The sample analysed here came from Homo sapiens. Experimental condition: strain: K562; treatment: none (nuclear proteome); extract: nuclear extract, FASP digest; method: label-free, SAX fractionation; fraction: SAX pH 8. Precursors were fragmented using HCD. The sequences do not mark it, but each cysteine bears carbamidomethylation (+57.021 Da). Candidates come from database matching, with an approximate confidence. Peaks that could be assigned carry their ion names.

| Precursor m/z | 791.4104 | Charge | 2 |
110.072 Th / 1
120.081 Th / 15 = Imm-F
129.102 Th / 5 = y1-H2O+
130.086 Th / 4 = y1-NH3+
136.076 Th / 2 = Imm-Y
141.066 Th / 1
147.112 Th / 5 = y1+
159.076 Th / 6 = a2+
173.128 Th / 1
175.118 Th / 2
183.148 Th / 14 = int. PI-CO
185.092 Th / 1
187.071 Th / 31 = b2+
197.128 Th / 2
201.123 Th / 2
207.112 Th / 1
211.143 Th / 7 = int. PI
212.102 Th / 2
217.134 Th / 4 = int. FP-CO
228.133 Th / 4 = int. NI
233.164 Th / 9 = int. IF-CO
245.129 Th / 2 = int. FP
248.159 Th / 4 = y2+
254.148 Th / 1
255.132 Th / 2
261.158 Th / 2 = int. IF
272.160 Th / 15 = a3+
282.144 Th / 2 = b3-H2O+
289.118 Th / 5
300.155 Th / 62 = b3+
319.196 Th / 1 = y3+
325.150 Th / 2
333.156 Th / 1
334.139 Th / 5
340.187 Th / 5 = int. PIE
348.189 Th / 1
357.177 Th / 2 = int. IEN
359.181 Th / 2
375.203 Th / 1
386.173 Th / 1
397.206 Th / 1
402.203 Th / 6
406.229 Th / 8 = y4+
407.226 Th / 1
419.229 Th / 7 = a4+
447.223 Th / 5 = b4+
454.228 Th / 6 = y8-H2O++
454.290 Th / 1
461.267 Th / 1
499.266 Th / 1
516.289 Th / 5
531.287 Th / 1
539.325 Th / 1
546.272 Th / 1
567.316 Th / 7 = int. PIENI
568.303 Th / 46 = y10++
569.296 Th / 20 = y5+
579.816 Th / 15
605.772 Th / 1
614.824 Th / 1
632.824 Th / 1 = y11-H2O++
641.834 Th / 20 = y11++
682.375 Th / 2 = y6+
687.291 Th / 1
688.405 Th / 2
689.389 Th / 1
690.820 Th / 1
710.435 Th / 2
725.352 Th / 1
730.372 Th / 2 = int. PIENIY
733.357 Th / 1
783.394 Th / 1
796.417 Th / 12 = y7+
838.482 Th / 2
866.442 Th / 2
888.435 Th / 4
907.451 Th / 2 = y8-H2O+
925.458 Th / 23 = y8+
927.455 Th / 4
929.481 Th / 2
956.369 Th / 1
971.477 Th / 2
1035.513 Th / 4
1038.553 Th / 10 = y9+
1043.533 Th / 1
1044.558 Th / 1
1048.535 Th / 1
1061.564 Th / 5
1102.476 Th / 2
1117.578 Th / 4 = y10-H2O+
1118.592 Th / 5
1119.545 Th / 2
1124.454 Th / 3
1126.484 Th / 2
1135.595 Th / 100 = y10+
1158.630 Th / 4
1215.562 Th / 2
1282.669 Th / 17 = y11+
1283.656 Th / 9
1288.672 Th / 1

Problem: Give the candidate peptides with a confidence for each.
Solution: GEIFPIENIYSATK [0.99]

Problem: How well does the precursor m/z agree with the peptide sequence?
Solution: Error in ppm: -1.5 (calculated m/z 791.4116).

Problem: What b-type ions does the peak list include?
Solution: b2, b3 and b4.